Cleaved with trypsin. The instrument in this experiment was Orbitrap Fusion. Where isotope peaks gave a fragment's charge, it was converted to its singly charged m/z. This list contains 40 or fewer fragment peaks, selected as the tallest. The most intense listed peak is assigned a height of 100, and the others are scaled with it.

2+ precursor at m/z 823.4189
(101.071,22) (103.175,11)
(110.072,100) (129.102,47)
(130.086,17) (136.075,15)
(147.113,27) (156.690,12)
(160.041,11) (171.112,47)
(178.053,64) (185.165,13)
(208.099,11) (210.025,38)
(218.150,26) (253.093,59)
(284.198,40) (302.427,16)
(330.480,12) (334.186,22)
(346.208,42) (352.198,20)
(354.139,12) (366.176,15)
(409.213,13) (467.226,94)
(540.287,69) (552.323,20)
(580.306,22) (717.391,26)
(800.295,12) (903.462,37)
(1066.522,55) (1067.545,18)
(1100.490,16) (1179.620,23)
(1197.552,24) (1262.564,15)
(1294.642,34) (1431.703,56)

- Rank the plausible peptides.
  ITHDIYWNGSIGAAK
Confidence: 99%
Competing matches: none close

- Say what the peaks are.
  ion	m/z
immonium H	110.072
y1-H2O	129.102
y1-NH3	130.086
immonium Y	136.075
y1	147.113
int(IG)	171.112
y2	218.150
int(HD)	253.093
b3-H2O	334.186
y4	346.208
b3	352.198
int(THD)	354.139
int(HDI)	366.176
b4	467.226
b5	580.306
y8	717.391
y9	903.462
y10	1066.522
y11	1179.620
y12	1294.642
y13	1431.703

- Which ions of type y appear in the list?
  y1, y2, y4, y8, y9, y10, y11, y12 and y13.